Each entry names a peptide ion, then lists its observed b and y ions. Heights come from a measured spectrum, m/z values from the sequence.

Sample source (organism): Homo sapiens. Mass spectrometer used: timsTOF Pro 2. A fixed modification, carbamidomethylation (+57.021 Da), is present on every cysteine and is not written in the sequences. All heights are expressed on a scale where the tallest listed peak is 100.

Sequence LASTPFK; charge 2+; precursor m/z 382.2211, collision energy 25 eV
[294.1812, 31%] y2,[391.2340, 70%] y3,[492.2816, 26%] y4
[579.3137, 55%] y5,[650.3508, 100%] y6

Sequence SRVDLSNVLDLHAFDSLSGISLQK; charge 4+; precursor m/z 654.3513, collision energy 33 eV
[458.2358, 49%] b4,[571.3198, 100%] b5,[588.3715, 47%] y5
[645.3930, 93%] y6,[732.4250, 53%] y7,[772.3948, 62%] b7
[841.9285, 93%] b15^2+,[872.4674, 62%] y16^2+

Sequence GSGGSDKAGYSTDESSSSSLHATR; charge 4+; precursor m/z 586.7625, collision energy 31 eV
[347.2037, 72%] y3,[473.2411, 17%] y9^2+,[484.2627, 100%] y4
[516.7571, 66%] y10^2+,[581.2784, 29%] y11^2+,[597.3467, 27%] y5
[638.7918, 39%] y12^2+,[660.2947, 72%] b8,[684.3787, 58%] y6
[717.3162, 33%] b9,[771.4108, 49%] y7,[814.3633, 53%] y15^2+
[858.4428, 47%] y8,[874.3481, 31%] b19^2+,[880.3795, 21%] b10
[945.4749, 41%] y9,[967.4116, 24%] b11,[1032.5068, 50%] y10
[1161.5494, 16%] y11,[1276.5764, 28%] y12

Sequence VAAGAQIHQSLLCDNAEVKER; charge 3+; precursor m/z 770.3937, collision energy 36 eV
[330.6874, 63%] y5^2+,[366.2060, 69%] y6^2+,[423.2274, 42%] y7^2+
[480.7409, 71%] y8^2+,[482.2540, 63%] b10^2+,[498.2671, 48%] b6
[531.3250, 52%] y4,[560.7562, 63%] y9^2+,[595.3380, 32%] b12^2+
[611.3511, 20%] b7,[617.2982, 44%] y10^2+,[660.3675, 48%] y5
[675.3533, 58%] b13^2+,[731.4046, 45%] y6,[732.8668, 56%] b14^2+
[748.4100, 31%] b8,[845.4476, 18%] y7,[849.9150, 64%] y14^2+
[906.4571, 54%] y15^2+,[960.4745, 55%] y8,[963.5007, 27%] b10
[970.4863, 98%] y16^2+,[1006.0049, 37%] y17^2+,[1034.5156, 100%] y18^2+
[1070.0342, 30%] y19^2+,[1076.5847, 29%] b11,[1105.5527, 49%] y20^2+
[1120.5051, 18%] y9,[1189.6688, 43%] b12,[1233.5892, 34%] y10

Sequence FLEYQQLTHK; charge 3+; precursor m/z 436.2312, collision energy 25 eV
[261.1598, 29%] b2,[284.1717, 57%] y2,[385.2194, 72%] y3
[390.2024, 48%] b3,[459.2456, 89%] y7^2+,[498.3035, 100%] y4
[580.3090, 51%] y9^2+,[626.3621, 33%] y5,[754.4206, 57%] y6
[917.4839, 42%] y7,[1046.5265, 63%] y8

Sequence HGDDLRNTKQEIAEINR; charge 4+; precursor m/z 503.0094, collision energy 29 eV
[266.1479, 25%] y4^2+,[289.1619, 25%] y2,[310.1146, 41%] b3
[402.2459, 18%] y3,[425.1415, 74%] b4,[455.2123, 70%] b8^2+
[519.2598, 100%] b9^2+,[531.2885, 68%] y4,[583.2891, 99%] b10^2+
[602.3256, 93%] y5,[647.8104, 36%] b11^2+,[704.3524, 41%] b12^2+
[715.4097, 33%] y6,[739.8710, 47%] b13^2+,[844.4523, 66%] y7
[850.4579, 5%] y14^2+,[909.4173, 21%] b8,[972.5109, 20%] y8

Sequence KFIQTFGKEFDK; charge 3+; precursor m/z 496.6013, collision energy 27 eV
[389.2547, 62%] b3,[409.2082, 88%] y3,[486.2453, 61%] y8^2+
[517.3133, 62%] b4,[538.2507, 100%] y4,[550.2745, 95%] y9^2+
[606.8166, 69%] y10^2+,[618.3610, 39%] b5,[666.3457, 52%] y5
[680.3508, 42%] y11^2+,[723.3672, 73%] y6,[870.4356, 57%] y7
[950.5458, 69%] b8,[971.4833, 98%] y8,[1099.5419, 43%] y9

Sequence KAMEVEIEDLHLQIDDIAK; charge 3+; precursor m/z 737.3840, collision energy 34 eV
[218.1499, 24%] y2,[331.2340, 52%] y3,[446.2609, 41%] y4
[458.2609, 32%] y8^2+,[460.2224, 26%] b4,[526.7904, 44%] y9^2+
[559.2908, 82%] b5,[583.3324, 54%] y10^2+,[640.8459, 28%] y11^2+
[648.3187, 100%] b11^2+,[674.3719, 29%] y6,[688.3334, 16%] b6
[704.8607, 46%] b12^2+,[705.3672, 32%] y12^2+,[761.9092, 25%] y13^2+
[768.8900, 39%] b13^2+,[801.4175, 32%] b7,[802.4305, 12%] y7
[825.4320, 52%] b14^2+,[826.4305, 38%] y14^2+,[875.9647, 62%] y15^2+
[882.9455, 35%] b15^2+,[915.5146, 55%] y8,[940.4589, 27%] b16^2+
[940.4860, 75%] y16^2+,[997.0010, 26%] b17^2+,[1006.0062, 45%] y17^2+
[1032.5195, 30%] b18^2+,[1041.5248, 25%] y18^2+,[1045.4871, 21%] b9
[1052.5735, 27%] y9,[1158.5710, 23%] b10,[1280.6844, 5%] y11
[1295.6300, 32%] b11,[1409.7271, 9%] y12

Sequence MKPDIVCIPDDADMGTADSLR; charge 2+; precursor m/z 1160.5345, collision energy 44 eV
[472.2224, 54%] b4,[490.2620, 100%] y4,[561.2991, 42%] y5
[684.3749, 37%] b6,[844.4056, 66%] b7,[850.4088, 31%] y8
[957.4896, 85%] b8,[1036.4728, 46%] y10,[1151.4998, 24%] y11
[1363.5795, 20%] y13

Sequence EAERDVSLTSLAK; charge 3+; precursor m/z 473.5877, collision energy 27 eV
[218.1499, 18%] y2,[260.1605, 26%] y5^2+,[331.2340, 40%] y3
[418.2660, 23%] y4,[519.3137, 100%] y5,[545.3168, 27%] y10^2+
[601.2576, 22%] b5,[632.3978, 29%] y6,[645.3566, 29%] y12^2+
[700.3260, 17%] b6,[719.4298, 28%] y7,[787.3581, 31%] b7
[900.4421, 11%] b8,[933.5251, 4%] y9

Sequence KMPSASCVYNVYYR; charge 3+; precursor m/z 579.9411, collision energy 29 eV
[338.1823, 10%] y2,[439.2138, 38%] y6^2+,[444.2275, 21%] b4
[501.2456, 45%] y3,[515.2646, 15%] b5,[600.3140, 48%] y4
[602.2966, 15%] b6,[714.3569, 100%] y5,[762.3273, 27%] b7
[861.3958, 47%] b8,[877.4203, 64%] y6,[976.4887, 18%] y7
[1024.4591, 14%] b9,[1138.5020, 17%] b10,[1223.5514, 17%] y9
[1294.5885, 3%] y10,[1381.6205, 16%] y11